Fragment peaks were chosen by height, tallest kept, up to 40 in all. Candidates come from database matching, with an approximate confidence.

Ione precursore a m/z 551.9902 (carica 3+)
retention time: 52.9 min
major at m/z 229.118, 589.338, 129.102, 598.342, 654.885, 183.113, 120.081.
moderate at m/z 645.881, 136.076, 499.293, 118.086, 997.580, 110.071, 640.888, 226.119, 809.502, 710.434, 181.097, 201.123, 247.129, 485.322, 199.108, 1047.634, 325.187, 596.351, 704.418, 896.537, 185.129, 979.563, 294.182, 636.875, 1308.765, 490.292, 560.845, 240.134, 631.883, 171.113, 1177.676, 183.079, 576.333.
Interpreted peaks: 118.086 -> y1+ | 171.113 -> int(TP-CO) | 181.097 -> int(TP-H2O) | 199.108 -> int(TP) | 226.119 -> int(PQ) | 229.118 -> y2-H2O+ | 247.129 -> y2+ | 325.187 -> int(VPQ) | 485.322 -> b4+ | 490.292 -> b9-H2O++ | 499.293 -> b9++ | 589.338 -> b11-H2O++ | 598.342 -> b11++ | 645.881 -> b12-H2O++ | 654.885 -> b12++ | 704.418 -> b13++ | 710.434 -> b6+ | 809.502 -> b7+ | 896.537 -> b8+ | 979.563 -> b9-H2O+ | 997.580 -> b9+ | 1177.676 -> b11-H2O+ | 1308.765 -> b12+
Shortlist: {"TRKVPQVSTPTLVEV": "99%"}
Modified residues: none
Elemental formula: C73H128N20O23
Precursor error: +1.6 ppm
Bonds covered: 9 of 14
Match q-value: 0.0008
Order taken from the database: T1-V4, P5-Q6, P10-T11

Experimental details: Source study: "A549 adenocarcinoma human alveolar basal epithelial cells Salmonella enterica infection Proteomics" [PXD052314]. Organisms in this study: Escherichia coli and Homo sapiens. Sample details: strain: A549; material: cells. Proteolytic digestion was not part of the sample preparation. Tandem mass spectra were obtained on Orbitrap Exploris 480 by means of HCD fragmentation.